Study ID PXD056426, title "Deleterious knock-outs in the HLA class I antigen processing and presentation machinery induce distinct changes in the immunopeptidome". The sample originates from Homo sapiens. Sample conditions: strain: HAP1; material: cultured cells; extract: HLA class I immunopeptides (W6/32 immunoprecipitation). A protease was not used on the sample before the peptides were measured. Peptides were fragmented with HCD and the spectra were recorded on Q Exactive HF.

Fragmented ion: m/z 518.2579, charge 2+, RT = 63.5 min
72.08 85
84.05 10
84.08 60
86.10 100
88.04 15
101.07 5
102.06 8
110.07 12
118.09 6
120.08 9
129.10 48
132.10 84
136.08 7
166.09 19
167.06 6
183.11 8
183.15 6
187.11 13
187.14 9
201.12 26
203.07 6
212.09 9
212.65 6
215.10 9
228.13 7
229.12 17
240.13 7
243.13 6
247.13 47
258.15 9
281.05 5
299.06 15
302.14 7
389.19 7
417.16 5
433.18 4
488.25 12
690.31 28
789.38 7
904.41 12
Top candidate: KEMVSDVDL
Confidence in the match: 0.99
Alternative assignments: none
Modifications: none | Theoretical neutral mass: 1034.4954 Da | Precursor error: +5.6 ppm | Backbone bonds with an ion: 6 of 8 | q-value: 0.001 | Protein's organism: Homo sapiens | Observed mass: 1034.501 Da | Residues the ladder does not order: K1-E2, S5-D6
Ion assignments: 72.08 [immonium V], 84.05 [immonium E-18], 84.08 [immonium K-17], 86.10 [immonium L/I], 88.04 [immonium D], 102.06 [immonium E], 132.10 [y1], 187.11 [internal VS], 203.07 [internal SD], 215.10 [internal DV], 229.12 [y2-18], 240.13 [b2-18], 247.13 [y2], 258.15 [b2], 302.14 [internal VSD], 389.19 [b3], 417.16 [internal SDVD], 433.18 [internal MVSD], 488.25 [b4], 690.31 [b6], 789.38 [b7], 904.41 [b8]